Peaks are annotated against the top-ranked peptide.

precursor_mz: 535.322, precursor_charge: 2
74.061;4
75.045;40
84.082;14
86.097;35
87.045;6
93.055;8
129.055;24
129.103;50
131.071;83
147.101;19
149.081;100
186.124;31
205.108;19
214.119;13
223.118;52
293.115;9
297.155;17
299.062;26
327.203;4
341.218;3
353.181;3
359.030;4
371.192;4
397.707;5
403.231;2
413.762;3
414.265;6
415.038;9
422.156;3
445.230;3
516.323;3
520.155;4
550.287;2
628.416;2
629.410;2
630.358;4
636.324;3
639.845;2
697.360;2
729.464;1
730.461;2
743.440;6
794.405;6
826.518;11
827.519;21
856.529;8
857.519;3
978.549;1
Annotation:
403.231 y3 +QQK
630.358 y5 +NI
743.440 y6 +L
856.529 y7 +L
214.119 b2 +NV
327.203 b3 +L
129.103 y1-H2O
186.124 a2
84.082 imm. K-NH3
86.097 imm. L/I
Rank 1: NVLLNIQQK, near certain, 99%
Monoisotopic mass: 1068.6291 Da
Matched intensity: 25%
Backbone bonds with an ion: 4 of 8
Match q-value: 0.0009
Measured neutral mass: 1068.629 Da

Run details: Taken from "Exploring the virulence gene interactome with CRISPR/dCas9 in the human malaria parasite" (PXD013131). Biological source: Plasmodium falciparum 3D7. Experimental condition: strain: 3D7. Peptides were produced with trypsin as the protease. Data were collected with HCD fragmentation on Q Exactive HF-X.